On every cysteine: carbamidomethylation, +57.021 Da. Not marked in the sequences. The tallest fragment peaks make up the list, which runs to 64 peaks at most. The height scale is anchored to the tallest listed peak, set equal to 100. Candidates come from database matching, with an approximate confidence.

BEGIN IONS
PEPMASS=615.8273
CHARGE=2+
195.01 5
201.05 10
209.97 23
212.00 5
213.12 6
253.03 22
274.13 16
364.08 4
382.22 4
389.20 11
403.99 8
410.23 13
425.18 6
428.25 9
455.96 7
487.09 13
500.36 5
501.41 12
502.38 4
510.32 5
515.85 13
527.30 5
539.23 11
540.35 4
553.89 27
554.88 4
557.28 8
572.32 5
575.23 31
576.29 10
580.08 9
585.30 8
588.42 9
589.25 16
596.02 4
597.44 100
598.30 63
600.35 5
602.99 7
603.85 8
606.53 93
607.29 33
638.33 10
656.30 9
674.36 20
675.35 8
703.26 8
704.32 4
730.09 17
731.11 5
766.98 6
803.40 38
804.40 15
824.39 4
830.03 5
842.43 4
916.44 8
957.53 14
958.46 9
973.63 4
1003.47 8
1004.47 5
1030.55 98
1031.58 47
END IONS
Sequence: TVGGLEVWDVR
Conf.: 99%
Molecular formula: C55H87N15O17; Cleavages seen: 8 of 10; Source protein: Uncharacterized protein (CHLRE_02g090600v5, A0A2K3E172); Organism: Chlamydomonas reinhardtii
Assignments: b2 (201.05), y2 (274.13), y3 (389.20), b5-H2O (410.23), b5 (428.25), y9²⁺ (515.85), b6-H2O (539.23), b6-H2O M+1 (540.35), b6 (557.28), y4 (575.23), y4 M+1 (576.29), parent-H2O²⁺ (606.53), b7-H2O (638.33), b7 or y5-H2O (656.30), y5 (674.36), y5 M+1 (675.35), y6 (803.40), y6 M+1 (804.40), b8-H2O (824.39), b8 (842.43), y7 (916.44), b9 (957.53), b9 M+1 (958.46), y8 (973.63), y9 (1030.55), y9 M+1 (1031.58)

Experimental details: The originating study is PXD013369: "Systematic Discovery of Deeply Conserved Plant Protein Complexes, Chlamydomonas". The biological source of the sample is Chlamydomonas reinhardtii. Sample details: run type: fraction series; strain: UTEX 2337 (cell wall-less); material: whole cells; extract: nuclear extract (CelLytic PN kit); method: size exclusion fractionation (BioSep-SEC-s4000), Orbitrap Fusion; fraction: 14. Proteolysis was carried out with trypsin. Low-resolution MS/MS; allow 0.5 m/z on fragment masses.